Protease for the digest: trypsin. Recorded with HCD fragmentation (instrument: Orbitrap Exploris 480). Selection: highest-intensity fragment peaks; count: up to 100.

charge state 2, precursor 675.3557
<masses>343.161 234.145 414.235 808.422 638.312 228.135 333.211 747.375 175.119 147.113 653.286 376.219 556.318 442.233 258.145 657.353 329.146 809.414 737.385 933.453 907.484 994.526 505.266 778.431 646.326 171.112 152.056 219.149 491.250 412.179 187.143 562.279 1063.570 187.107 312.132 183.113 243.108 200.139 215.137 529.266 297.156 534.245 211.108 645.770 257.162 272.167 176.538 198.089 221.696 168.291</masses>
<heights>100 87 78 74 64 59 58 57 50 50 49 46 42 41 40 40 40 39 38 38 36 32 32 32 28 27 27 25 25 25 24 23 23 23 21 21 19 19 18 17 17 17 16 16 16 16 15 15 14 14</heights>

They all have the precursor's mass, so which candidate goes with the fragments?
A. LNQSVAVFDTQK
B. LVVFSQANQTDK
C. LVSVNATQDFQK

Best fit: A

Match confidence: 99%
Labelled peaks: 147.113 is y1, 200.139 is a2, 211.108 is b2-NH3, 228.135 is b2, 257.162 is y2-H2O, 258.145 is y2-NH3, 376.219 is y3, 491.250 is y4, 638.312 is y5, 737.385 is y6, 808.422 is y7, 907.484 is y8, 994.526 is y9